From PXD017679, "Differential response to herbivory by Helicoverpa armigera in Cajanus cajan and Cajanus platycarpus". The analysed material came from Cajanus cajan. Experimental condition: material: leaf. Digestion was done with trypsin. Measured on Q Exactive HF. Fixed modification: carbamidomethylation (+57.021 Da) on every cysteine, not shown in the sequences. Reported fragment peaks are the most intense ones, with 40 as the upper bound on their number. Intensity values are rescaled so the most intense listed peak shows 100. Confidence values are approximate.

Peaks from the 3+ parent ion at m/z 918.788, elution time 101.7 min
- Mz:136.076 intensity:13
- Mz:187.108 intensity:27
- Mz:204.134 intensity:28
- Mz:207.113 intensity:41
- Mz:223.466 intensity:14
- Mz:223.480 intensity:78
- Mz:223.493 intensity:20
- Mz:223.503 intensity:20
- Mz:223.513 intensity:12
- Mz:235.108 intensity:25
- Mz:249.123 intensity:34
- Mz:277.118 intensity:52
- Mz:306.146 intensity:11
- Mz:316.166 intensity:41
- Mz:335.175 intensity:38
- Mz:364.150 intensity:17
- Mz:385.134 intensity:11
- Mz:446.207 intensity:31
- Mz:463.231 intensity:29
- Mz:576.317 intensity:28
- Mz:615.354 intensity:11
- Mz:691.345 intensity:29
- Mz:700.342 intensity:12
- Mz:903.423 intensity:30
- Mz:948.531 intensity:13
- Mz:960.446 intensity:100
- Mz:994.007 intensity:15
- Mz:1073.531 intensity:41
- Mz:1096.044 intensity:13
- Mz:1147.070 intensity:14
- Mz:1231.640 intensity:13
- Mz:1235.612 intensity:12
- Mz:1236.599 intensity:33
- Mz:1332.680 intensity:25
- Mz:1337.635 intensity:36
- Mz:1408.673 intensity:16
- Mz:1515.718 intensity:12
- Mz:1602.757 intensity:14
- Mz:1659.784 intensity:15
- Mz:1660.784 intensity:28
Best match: VSFETGFTLLGGHATYLGPDDIQMGK (prob. 99%)
Elemental formula: C124H188N30O39S
Cleavages seen: 16 of 25
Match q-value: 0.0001
Species: Cajanus cajan
Precursor neutral mass: 2753.342 Da
Stretches of unproven order: V1-S2, F3-T5, G6-F7, T8-L10, G12-H13, P19-D20, G25-K26
Explained peaks: 204.13 (y2), 335.18 (y3), 463.23 (y4), 576.32 (y5), 691.35 (y6), 903.42 (y8), 960.45 (y9), 1073.53 (y10), 1236.60 (y11), 1337.64 (y12), 1408.67 (y13), 1602.76 (y15), 1659.78 (y16), 994.01 (y19++), 1096.04 (y21++), 187.11 (b2), 446.21 (y4-NH3), 316.17 (b3-H2O), 207.11 (int(SF-CO)), 235.11 (int(SF)), 249.12 (int(FT)), 277.12 (int(FE)), 306.15 (int(TGF)), 364.15 (int(SFE)), 385.13 (int(GPDD)), 136.08 (immonium Y), 1660.78 (y16 isotope)